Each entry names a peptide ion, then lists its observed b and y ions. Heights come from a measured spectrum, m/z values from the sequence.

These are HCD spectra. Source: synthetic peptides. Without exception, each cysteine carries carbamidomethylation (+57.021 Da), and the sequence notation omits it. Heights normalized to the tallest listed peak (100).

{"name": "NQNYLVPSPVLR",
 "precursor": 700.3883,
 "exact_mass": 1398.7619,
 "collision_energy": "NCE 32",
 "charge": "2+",
 "mzs": [175.119, 243.109, 357.152, 484.324, 520.215, 571.356, 633.299, 668.409, 732.367, 767.477, 880.561, 1043.625, 1157.668],
 "intensities": [4, 27, 16, 3, 13, 2, 4, 100, 2, 32, 30, 12, 17],
 "label": ["y(1)", "b(2)", "b(3)", "y(4)", "b(4)", "y(5)", "b(5)", "y(6)", "b(6)", "y(7)", "y(8)", "y(9)", "y(10)"]}

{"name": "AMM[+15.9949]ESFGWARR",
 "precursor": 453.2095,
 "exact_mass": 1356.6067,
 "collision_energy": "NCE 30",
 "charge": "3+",
 "mzs": [175.119, 203.085, 323.183, 396.717, 440.233, 504.754, 578.272, 643.792, 645.358],
 "intensities": [19, 14, 7, 11, 58, 79, 100, 23, 1],
 "label": ["y(1)", "b(2)", "y(5)^2", "y(6)^2", "y(7)^2", "y(8)^2", "y(9)^2", "y(10)^2", "y(5)"]}

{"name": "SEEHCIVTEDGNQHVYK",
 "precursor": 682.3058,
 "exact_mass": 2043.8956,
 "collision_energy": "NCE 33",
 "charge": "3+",
 "mzs": [147.113, 217.082, 310.176, 322.111, 346.124, 378.653, 409.245, 423.217, 428.187, 478.711, 480.730, 483.183, 543.232, 545.252, 546.303, 595.775, 643.214, 645.310, 674.362, 750.307, 756.298, 781.867, 788.405, 818.836, 845.426, 850.396, 855.367, 868.371, 914.918, 949.902, 960.453, 1085.457, 1089.496, 1190.544, 1200.484, 1257.505, 1289.612, 1371.548, 1499.607],
 "intensities": [38, 31, 61, 4, 15, 8, 21, 27, 4, 17, 17, 22, 4, 3, 31, 14, 64, 5, 13, 6, 100, 4, 12, 21, 41, 8, 69, 14, 5, 6, 52, 9, 33, 46, 10, 5, 7, 4, 7],
 "label": ["y(1)", "b(2)", "y(2)", "b(5)^2", "b(3)", "b(6)^2", "y(3)", "y(7)^2", "b(7)^2", "b(8)^2", "y(8)^2", "b(4)", "b(9)^2", "y(9)^2", "y(4)", "y(10)^2", "b(5)", "y(11)^2", "y(5)", "b(13)^2", "b(6)", "y(13)^2", "y(6)", "b(14)^2", "y(7)", "y(14)^2", "b(7)", "b(15)^2", "y(15)^2", "b(16)^2", "y(8)", "b(9)", "y(9)", "y(10)", "b(10)", "b(11)", "y(11)", "b(12)", "b(13)"]}

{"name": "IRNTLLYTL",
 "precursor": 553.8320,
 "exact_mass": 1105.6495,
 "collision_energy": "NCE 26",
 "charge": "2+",
 "mzs": [132.102, 233.150, 270.192, 299.687, 356.229, 396.213, 437.761, 485.283, 488.285, 509.297, 598.367, 711.451, 874.515, 975.562],
 "intensities": [14, 64, 1, 2, 4, 9, 5, 2, 16, 1, 23, 86, 100, 21],
 "label": ["y(1)", "y(2)", "b(2)", "b(5)^2", "b(6)^2", "y(3)", "b(7)^2", "b(4)", "b(8)^2", "y(4)", "b(5)", "b(6)", "b(7)", "b(8)"]}

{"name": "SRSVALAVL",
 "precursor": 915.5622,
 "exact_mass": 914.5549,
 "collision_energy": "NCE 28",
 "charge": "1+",
 "mzs": [244.140, 331.172, 501.278, 614.362, 685.399, 784.468],
 "intensities": [20, 25, 20, 19, 38, 100],
 "label": ["b(2)", "b(3)", "b(5)", "b(6)", "b(7)", "b(8)"]}

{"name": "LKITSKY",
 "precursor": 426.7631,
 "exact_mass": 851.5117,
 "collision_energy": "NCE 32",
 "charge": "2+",
 "mzs": [182.081, 242.186, 310.176, 355.270, 370.221, 397.208, 456.318, 498.256, 611.340, 739.435],
 "intensities": [36, 46, 56, 17, 36, 48, 6, 68, 100, 28],
 "label": ["y(1)", "b(2)", "y(2)", "b(3)", "y(6)^2", "y(3)", "b(4)", "y(4)", "y(5)", "y(6)"]}

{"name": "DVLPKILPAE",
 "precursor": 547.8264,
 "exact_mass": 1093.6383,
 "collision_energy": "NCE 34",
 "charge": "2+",
 "mzs": [148.060, 215.103, 219.098, 316.150, 328.187, 384.237, 429.234, 438.781, 440.779, 553.334, 666.419, 670.413, 767.466, 779.503, 880.550, 947.592],
 "intensities": [40, 100, 9, 62, 11, 13, 13, 1, 6, 1, 9, 3, 52, 13, 9, 2],
 "label": ["y(1)", "b(2)", "y(2)", "y(3)", "b(3)", "y(7)^2", "y(4)", "b(8)^2", "y(8)^2", "b(5)", "b(6)", "y(6)", "y(7)", "b(7)", "y(8)", "b(9)"]}